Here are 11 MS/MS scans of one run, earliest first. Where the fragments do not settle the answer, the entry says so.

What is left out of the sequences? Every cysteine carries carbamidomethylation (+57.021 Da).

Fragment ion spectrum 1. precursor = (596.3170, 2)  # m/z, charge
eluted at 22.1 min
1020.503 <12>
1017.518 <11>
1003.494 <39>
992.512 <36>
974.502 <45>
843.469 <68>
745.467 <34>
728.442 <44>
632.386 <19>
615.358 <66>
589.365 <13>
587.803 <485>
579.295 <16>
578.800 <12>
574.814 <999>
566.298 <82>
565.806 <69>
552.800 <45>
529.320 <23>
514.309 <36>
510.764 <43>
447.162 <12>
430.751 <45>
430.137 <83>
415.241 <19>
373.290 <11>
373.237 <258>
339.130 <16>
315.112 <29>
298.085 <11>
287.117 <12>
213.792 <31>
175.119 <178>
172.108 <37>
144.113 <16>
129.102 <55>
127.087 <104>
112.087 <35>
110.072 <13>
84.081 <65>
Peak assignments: parent-NH3^2+ at 587.803, y6^2+ at 373.237, y1 at 175.119, b3-NH3 at 430.137, y7-NH3 at 843.469, y5-NH3 at 615.358, y7^2+ at 430.751, y6-NH3 at 728.442, y8^2+ at 510.764, y8-NH3 at 1003.494, y4-NH3 at 514.309, immonium R-NH3 at 112.087, y6 at 745.467, b2-NH3 at 315.112, y5 at 632.386, y3-NH3 at 415.241, a1 at 144.113, b3 at 447.162, b8 at 1017.518
Possible identities:
1) K(carb)CDLTVTRR, probability 0.60
2) (carb)-KCDLTVTRR, probability 0.30

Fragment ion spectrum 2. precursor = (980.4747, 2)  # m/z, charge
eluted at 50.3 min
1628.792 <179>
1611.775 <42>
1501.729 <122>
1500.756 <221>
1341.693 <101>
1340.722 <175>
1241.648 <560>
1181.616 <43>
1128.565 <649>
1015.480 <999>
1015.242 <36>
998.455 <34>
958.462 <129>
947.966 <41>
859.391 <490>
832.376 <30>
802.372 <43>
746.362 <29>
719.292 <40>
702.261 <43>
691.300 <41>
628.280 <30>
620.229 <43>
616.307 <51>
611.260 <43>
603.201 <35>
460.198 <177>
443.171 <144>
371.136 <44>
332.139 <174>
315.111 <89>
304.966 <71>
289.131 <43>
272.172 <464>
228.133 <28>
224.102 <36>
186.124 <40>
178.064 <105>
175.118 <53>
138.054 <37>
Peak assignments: y10 at 1015.480, y11 at 1128.565, y12 at 1241.648, y8 at 859.391, y2 at 272.172, y14 at 1500.756, y15 at 1628.792, b3 at 460.198, y13 at 1340.722, b2 at 332.139, b3-NH3 at 443.171, y9 at 958.462, b2-NH3 at 315.111, y1 at 175.118, y5 at 616.307, y7 at 802.372, b5-NH3 at 702.261, b4 at 620.229, y15-NH3 at 1611.775, a5 at 691.300, b5 at 719.292, b4-NH3 at 603.201, y10-NH3 at 998.455, b6 at 832.376
Possible identities:
1) CK(carb)QCVIIGVGGEQSEPR, probability 0.85
Modifications: carbamylation on K2; Order not fixed by the main ion series: C1-K2, G11-E12, Q13-E15

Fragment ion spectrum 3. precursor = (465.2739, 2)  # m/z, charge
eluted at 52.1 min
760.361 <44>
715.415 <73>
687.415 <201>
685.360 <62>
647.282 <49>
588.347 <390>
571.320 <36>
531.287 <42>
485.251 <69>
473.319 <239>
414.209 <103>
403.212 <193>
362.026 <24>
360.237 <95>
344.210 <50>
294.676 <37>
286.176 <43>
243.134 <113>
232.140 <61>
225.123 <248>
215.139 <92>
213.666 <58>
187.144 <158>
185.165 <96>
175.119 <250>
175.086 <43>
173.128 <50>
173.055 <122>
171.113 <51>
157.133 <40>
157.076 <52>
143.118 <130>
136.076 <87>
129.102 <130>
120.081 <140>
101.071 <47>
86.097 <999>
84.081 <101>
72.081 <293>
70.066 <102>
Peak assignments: immonium L/I at 86.097, y4 at 588.347, immonium V at 72.081, y1 at 175.119, b2-H2O at 225.123, y5 at 687.415, b2 at 243.134, a2 at 215.139, y5^2+ at 344.210, y4^2+ at 294.676, y4-NH3 at 571.320
Possible identities:
1) ELVEK(carb)LR, probability 0.55
2) TLAILADGR, probability 0.05

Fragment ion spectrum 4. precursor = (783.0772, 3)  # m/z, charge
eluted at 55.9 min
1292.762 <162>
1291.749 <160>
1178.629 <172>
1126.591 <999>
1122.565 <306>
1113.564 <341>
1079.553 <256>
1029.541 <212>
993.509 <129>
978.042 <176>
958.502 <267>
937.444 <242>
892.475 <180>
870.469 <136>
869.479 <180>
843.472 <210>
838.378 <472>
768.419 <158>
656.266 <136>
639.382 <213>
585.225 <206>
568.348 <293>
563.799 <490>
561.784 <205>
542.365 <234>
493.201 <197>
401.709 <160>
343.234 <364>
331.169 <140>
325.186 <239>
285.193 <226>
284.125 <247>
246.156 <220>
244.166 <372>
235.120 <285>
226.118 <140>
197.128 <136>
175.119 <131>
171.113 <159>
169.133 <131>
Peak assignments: y10 at 1126.591, y10^2+ at 563.799, y3 at 343.234, b9 at 1122.565, y8 at 958.502, int PAD at 284.125, y5 at 542.365, b2 at 285.193, y6-H2O at 639.382, y9 at 1029.541, y7 at 843.472, b9^2+ at 561.784, int PADWDA at 656.266, b8 at 993.509
Possible identities:
1) IK(carb)PHLMTEEVPADWDAKPVK, probability 0.40

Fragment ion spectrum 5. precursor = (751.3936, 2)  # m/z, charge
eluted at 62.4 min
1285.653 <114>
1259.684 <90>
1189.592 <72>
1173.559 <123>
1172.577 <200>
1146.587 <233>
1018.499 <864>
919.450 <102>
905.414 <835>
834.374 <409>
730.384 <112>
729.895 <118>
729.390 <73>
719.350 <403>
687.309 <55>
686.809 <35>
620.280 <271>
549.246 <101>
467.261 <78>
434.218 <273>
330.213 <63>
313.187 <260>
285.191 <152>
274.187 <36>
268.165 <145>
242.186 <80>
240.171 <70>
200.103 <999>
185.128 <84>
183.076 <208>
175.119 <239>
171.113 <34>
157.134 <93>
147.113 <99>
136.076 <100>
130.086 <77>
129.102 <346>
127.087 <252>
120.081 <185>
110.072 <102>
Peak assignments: b2 at 200.103, y9 at 1018.499, y8 at 905.414, y7 at 834.374, y6 at 719.350, y3 at 434.218, y5 at 620.280, b3 at 313.187, y1 at 175.119, b2-NH3 at 183.076, y10-NH3 at 1172.577, a3 at 285.191, y11-NH3 at 1285.653, y4 at 549.246, int LA-CO at 157.134, int LA at 185.128, b4-NH3 at 467.261, y10 at 1189.592, y2 at 274.187, int VA at 171.113
Possible identities:
1) AQIK(carb)LADVADCVR, probability 0.90
Modifications: carbamylation on K4; Order not fixed by the main ion series: A1-Q2

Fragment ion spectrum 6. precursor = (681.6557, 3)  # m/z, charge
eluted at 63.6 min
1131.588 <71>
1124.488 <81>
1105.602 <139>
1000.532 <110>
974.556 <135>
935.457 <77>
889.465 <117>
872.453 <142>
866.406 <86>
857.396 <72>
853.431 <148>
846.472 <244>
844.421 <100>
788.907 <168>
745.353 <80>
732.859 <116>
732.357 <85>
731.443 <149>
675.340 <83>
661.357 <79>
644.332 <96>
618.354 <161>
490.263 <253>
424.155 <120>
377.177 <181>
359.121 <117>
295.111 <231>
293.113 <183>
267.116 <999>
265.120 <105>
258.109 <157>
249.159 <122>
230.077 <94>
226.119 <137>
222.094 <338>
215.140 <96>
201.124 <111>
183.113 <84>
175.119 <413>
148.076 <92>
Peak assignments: none
Possible identities: no reliable match

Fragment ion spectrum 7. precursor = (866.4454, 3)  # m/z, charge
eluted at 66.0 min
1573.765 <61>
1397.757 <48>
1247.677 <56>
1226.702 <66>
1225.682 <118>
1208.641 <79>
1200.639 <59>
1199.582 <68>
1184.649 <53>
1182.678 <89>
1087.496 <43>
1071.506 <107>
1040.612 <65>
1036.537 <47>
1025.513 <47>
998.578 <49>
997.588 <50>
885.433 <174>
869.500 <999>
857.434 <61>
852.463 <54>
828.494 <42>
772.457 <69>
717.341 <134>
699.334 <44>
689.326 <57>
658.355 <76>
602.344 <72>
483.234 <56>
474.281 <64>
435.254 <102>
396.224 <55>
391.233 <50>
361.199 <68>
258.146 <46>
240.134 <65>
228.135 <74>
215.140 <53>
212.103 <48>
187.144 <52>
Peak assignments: y7 at 869.500, b9 at 885.433, b7 at 717.341, y10 at 1225.682, b10 at 1071.506, y7^2+ at 435.254, y10-NH3 at 1208.641, y4 at 602.344, y6 at 772.457, y2 at 361.199, y8 at 1040.612, b2-H2O at 240.134, y3 at 474.281, a9 at 857.434, int PGLQ at 396.224, y7-NH3 at 852.463, y12 at 1397.757, b2 at 258.146, b7-H2O at 699.334
Possible identities:
1) KESAATEPAWETAGQK(carb)PGLQIWR, probability 0.90
Modifications: carbamylation on K16; Order not fixed by the main ion series: K1-E2, S3-E7, P8-A9, T12-A13, G14-Q15, G18-L19, W22-R23

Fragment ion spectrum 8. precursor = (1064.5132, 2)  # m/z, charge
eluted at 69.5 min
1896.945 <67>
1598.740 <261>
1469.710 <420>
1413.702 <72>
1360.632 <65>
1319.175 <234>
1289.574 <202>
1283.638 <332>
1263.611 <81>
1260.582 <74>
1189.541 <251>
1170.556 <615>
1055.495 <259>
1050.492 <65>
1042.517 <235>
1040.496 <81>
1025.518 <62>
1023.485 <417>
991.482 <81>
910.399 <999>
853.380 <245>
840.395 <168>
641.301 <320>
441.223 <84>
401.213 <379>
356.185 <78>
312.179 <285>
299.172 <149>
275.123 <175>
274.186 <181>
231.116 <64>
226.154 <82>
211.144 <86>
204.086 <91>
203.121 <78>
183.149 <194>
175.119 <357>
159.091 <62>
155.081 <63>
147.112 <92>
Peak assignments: y8 at 910.399, y10 at 1170.556, y13 at 1469.710, y9 at 1023.485, y1 at 175.119, y11 at 1283.638, y5 at 641.301, y2 at 312.179, y14 at 1598.740, parent-NH3^2+ at 1055.495, y7 at 853.380, int AGGL at 299.172, y3 at 441.223, a2 at 203.121, b2 at 231.116, int GP at 155.081
Possible identities:
1) VMAGGLEGEIFLGPDAEEHR picked at isotope +1, probability 0.99
Modifications: none; Order not fixed by the main ion series: V1-M2, A3-L6, G8-E9, P14-D15, A16-E17

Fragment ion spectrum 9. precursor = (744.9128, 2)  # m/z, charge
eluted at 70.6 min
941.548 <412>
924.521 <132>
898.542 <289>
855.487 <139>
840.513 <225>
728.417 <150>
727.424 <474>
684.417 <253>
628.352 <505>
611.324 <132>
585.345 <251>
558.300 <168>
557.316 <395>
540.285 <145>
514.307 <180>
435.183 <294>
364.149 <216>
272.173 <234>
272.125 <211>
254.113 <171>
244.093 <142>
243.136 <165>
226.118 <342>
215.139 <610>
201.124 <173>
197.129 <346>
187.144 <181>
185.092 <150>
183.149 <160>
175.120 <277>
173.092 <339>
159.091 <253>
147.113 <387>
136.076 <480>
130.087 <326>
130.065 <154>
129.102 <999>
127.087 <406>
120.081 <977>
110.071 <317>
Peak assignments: immonium F at 120.081, y5 at 628.352, y6 at 727.424, y8 at 941.548, y4 at 557.316, b2 at 173.092, b4 at 435.183, y1 at 175.120, y10^2+ at 585.345, y7 at 840.513, int TFD at 364.149, y4-NH3 at 540.285, y8-NH3 at 924.521, y5-NH3 at 611.324
Possible identities:
1) ATFDITLVAPK(carb)NR, probability 0.90
Modifications: carbamylation on K11; Order not fixed by the main ion series: A1-T2, P10-N12

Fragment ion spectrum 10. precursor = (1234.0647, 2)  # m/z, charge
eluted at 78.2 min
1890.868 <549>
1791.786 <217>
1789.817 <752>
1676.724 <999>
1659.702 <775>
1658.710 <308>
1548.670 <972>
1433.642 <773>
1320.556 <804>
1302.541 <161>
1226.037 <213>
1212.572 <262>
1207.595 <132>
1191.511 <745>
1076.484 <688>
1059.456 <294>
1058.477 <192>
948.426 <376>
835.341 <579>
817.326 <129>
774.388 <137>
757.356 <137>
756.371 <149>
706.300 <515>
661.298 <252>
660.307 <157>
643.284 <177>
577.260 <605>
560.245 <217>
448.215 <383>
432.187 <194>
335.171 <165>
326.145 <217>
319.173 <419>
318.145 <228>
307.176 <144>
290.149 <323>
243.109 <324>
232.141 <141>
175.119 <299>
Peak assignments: y14 at 1676.724, y13 at 1548.670, y11 at 1320.556, y14-NH3 at 1659.702, y12 at 1433.642, y15 at 1789.817, y10 at 1191.511, y9 at 1076.484, y5 at 577.260, y7 at 835.341, b15 at 1890.868, y6 at 706.300, y3 at 319.173, y4 at 448.215, y8 at 948.426, int NQ at 243.109, y14-H2O at 1658.710, y1 at 175.119, y9-NH3 at 1059.456, b5-NH3 at 661.298, b2-NH3 at 318.145, b4-NH3 at 560.245, b3-NH3 at 432.187, y9-H2O at 1058.477, b2 at 335.171, y11-H2O at 1302.541, b5-H2O at 660.307, a2 at 307.176, y2 at 232.141, y7-H2O at 817.326
Possible identities:
1) (carb)-KYNQTIQDLEDQLEEEESGR, probability 0.75
2) K(carb)YNQTIQDLEDQLEEEESGR, probability 0.15

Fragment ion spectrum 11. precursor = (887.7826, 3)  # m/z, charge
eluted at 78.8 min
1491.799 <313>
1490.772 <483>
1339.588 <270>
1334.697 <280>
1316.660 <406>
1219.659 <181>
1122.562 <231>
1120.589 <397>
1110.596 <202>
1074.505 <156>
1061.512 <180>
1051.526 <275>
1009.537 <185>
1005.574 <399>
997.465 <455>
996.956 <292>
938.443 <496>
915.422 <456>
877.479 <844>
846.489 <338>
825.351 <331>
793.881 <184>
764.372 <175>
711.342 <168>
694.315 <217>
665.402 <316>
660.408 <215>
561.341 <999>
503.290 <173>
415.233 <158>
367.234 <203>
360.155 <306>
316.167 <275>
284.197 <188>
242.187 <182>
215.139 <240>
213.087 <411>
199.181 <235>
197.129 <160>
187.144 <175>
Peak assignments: y5 at 561.341, b8 at 938.443, y7 at 846.489, b7 at 825.351, b9 at 1051.526, int PAF at 316.167, b10 at 1122.562, b6 at 694.315, y6 at 660.408, y9 at 1110.596, b13^2+ at 711.342, y3^2+ at 197.129, y7-NH3^2+ at 415.233
Possible identities:
1) VEHAQEMLLANNAETYWVPAFVK picked at isotope +1, probability 0.98
Modifications: none; Order not fixed by the main ion series: V1-E6, N11-A13, T15-Y16, P19-A20, F21-K23

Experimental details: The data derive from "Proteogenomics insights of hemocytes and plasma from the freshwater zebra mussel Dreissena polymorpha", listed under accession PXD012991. Sampled organism(s): Dreissena polymorpha. The peptides result from digestion with trypsin. Recorded on Q Exactive.